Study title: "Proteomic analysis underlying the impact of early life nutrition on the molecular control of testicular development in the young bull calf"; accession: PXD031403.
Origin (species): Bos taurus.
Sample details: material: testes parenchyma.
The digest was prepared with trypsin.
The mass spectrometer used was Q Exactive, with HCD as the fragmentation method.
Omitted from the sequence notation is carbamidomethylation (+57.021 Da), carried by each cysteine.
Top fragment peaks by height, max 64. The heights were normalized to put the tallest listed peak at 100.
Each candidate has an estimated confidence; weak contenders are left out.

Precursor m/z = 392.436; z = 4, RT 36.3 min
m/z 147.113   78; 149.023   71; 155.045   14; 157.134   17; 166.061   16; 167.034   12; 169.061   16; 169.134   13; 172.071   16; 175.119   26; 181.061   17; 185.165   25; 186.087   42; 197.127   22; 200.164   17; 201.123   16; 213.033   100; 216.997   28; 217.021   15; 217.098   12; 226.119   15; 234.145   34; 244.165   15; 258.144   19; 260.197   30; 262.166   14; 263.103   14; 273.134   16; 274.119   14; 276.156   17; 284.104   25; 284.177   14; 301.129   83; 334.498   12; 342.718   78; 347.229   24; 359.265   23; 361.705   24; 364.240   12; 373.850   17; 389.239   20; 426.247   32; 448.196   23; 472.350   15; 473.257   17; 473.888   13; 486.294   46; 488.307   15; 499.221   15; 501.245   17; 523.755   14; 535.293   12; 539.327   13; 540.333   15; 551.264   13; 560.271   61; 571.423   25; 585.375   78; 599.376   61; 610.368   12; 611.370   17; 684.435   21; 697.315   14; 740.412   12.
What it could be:
* FYHPDKEDGMLSK (0.99)
Modifications: none
Calculated monoisotopic mass: 1565.7184 Da
Intensity explained: 18%
Backbone bonds with an ion: 7 of 12
Protein match: Complement C3 (C3, Q2UVX4)
Peaks accounted for:
mz,ion
147.113,y1+
234.145,y2+
273.134,b4++
347.229,y3+
373.850,y10+++
448.196,b3+
473.888,y12+++
535.293,y5+
551.264,y10-H2O++
560.271,y10++